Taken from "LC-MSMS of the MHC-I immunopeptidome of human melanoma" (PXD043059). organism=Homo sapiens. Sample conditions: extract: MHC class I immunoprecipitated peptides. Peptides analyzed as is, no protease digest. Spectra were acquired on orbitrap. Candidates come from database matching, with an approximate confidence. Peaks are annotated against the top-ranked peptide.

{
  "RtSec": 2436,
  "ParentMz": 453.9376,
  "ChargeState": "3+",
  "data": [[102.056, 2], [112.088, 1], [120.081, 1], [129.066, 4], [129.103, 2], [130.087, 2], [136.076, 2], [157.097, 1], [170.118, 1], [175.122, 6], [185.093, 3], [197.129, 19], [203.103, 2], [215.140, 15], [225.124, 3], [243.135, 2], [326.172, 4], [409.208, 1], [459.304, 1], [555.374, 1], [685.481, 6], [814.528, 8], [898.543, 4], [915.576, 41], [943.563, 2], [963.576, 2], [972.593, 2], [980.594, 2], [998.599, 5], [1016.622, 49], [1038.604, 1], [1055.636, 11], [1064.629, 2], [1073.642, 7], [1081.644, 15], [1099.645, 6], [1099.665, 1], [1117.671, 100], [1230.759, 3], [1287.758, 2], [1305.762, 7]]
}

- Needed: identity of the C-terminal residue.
  Arginine (R).

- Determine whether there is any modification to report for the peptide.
  No reportable modification.

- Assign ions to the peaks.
  * 175.122 = y1+
* 685.481 = y5+
* 814.528 = y6+
* 915.576 = y7+
* 1016.622 = y8+
* 1117.671 = y9+
* 1230.759 = y10+
* 243.135 = b2+
* 555.374 = y4-NH3+
* 898.543 = y7-NH3+
* 1099.665 = y9-H2O+
* 225.124 = b2-H2O+
* 326.172 = b3-H2O+
* 102.056 = a1+
* 215.140 = a2+
* 185.093 = int TT-H2O
* 203.103 = int TT
* 112.088 = immonium R-NH3

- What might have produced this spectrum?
  1) EITTTEIIKRR	confident, 99%

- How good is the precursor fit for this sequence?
  The theoretical value, m/z 453.9367, yields a relative error of +2.1 ppm.

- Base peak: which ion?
  m/z 1117.671 represents y9+, namely the last 9 residues (TTTEIIKRR), charge 1+.